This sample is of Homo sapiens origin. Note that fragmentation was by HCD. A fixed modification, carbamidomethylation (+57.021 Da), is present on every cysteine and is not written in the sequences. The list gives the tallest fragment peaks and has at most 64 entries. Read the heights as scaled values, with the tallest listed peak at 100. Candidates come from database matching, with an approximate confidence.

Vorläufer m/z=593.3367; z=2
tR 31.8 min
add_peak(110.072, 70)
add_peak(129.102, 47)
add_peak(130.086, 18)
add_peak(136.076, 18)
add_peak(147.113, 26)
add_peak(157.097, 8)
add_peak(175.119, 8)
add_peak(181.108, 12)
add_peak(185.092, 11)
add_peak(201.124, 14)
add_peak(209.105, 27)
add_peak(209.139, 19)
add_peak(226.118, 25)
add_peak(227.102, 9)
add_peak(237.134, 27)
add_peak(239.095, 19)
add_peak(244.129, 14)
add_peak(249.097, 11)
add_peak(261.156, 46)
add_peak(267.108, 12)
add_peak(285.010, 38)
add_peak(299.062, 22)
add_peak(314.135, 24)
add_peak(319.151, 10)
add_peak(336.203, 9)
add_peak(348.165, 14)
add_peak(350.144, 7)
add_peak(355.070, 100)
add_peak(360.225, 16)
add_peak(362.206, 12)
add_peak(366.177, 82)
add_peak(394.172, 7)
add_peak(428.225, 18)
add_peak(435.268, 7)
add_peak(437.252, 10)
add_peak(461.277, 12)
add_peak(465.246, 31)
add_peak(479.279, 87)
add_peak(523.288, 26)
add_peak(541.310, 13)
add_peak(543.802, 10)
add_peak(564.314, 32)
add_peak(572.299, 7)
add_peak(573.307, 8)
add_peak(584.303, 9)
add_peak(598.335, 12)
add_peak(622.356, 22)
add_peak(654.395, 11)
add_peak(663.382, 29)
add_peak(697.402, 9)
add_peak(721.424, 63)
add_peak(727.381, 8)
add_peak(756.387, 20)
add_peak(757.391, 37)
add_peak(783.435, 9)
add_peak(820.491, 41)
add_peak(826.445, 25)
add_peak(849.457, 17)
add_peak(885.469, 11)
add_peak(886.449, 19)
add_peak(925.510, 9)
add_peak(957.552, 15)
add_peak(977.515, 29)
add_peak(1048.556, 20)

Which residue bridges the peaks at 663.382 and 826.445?
With a residue mass of 163.063, tyrosine (Y) matches the gap of 163.063.

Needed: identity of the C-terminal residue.
Lysine [K].

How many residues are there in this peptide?
Residue count: 10.

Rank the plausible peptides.
VEHVVVYVNK [99%]

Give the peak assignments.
{"y8^2": 479.279, "b3": 366.177, "imm. H": 110.072, "y6": 721.424, "y1-H2O": 129.102, "y2": 261.156, "y7": 820.491, "b5": 564.314, "b4": 465.246, "b6": 663.382, "internal-HV": 237.134, "y4": 523.288, "y1": 147.113, "b7": 826.445, "y5": 622.356, "internal-HV-CO": 209.139, "y1-NH3": 130.086, "imm. Y": 136.076, "y3": 360.225, "y8": 957.552, "b3-H2O": 348.165, "y2-NH3": 244.129, "a2": 201.124, "internal-EH": 267.108, "internal-VVY": 362.206, "internal-VVVY": 461.277, "internal-EH-H2O": 249.097, "y9^2": 543.802, "a4": 437.252, "b8": 925.510, "internal-HVV": 336.203, "internal-HVVV": 435.268}

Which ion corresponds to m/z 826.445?
m/z 826.445, ion b7, the first 7 residues (VEHVVVY), charge 1+.